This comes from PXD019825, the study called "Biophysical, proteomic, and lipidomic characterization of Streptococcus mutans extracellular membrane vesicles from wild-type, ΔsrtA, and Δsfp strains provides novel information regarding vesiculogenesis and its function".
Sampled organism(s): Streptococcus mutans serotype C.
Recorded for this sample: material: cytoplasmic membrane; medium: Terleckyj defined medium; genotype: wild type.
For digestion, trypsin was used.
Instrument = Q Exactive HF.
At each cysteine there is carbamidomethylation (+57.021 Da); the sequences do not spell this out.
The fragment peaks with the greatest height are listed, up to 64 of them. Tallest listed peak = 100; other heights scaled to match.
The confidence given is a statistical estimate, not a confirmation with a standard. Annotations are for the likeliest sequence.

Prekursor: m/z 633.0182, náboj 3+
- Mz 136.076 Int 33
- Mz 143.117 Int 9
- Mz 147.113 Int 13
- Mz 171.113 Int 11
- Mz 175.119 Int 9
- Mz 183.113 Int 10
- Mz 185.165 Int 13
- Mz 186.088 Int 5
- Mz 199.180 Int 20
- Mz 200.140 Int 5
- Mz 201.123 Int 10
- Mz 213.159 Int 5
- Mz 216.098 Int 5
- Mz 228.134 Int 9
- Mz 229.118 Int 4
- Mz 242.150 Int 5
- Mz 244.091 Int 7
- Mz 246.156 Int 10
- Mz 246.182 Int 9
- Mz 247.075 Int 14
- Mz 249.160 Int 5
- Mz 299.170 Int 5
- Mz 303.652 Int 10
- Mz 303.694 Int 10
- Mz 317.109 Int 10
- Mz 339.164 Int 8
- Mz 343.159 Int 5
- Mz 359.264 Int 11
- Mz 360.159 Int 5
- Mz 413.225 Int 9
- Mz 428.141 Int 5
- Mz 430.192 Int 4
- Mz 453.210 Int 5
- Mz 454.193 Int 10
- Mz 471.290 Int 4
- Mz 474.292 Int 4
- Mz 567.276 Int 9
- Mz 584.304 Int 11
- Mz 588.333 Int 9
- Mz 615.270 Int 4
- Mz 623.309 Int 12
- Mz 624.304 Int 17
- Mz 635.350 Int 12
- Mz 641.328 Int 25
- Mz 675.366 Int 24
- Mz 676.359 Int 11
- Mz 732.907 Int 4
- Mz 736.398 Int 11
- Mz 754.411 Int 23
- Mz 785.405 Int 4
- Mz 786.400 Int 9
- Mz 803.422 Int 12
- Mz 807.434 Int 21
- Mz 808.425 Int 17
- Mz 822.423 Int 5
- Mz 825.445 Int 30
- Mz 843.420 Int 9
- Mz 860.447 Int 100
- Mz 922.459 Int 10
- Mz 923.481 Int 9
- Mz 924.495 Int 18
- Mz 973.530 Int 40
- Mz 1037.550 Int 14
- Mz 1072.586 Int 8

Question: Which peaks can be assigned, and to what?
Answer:
  147.11 y1 +K
  246.18 y2 +V
  359.26 y3 +L
  474.29 y4 +D
  588.33 y5 +N
  675.37 y6 +S
  803.42 y7 +Q
  860.45 y8 +G
  973.53 y9 +I
  228.13 b2 +QV
  584.30 b5 +QDI
  641.33 b6 +G
  754.41 b7 +L
  825.45 b8 +A
  786.40 y7-NH3
  843.42 y8-NH3
  339.16 b3-NH3
  453.21 b4-H2O
  454.19 b4-NH3
  567.28 b5-NH3
  623.31 b6-H2O
  624.30 b6-NH3
  736.40 b7-H2O
  807.43 b8-H2O
  808.43 b8-NH3
  200.14 a2
  143.12 int IG-CO
  171.11 int IG
  185.17 int VI-CO
  186.09 int GQ
  201.12 int DI-CO
  213.16 int VI
  216.10 int QS
  229.12 int DI
  242.15 int GLA
  244.09 int QD
  299.17 int IGQ
  317.11 int SND
  343.16 int VQD
  430.19 int SNDL

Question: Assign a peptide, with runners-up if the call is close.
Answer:
#1 QVQDIGLAVIGQSNDLVK [0.99]

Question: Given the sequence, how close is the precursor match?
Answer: Expected m/z 633.0178; deviation +0.6 ppm.

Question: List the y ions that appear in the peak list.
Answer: y1, y2, y3, y4, y5, y6, y7, y8 and y9.

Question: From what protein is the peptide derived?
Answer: Pyrimidine-nucleoside phosphorylase (IGS65_002650, A0AAX1K3S3), residues 142 to 159.

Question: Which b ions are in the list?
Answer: b2, b5, b6, b7 and b8.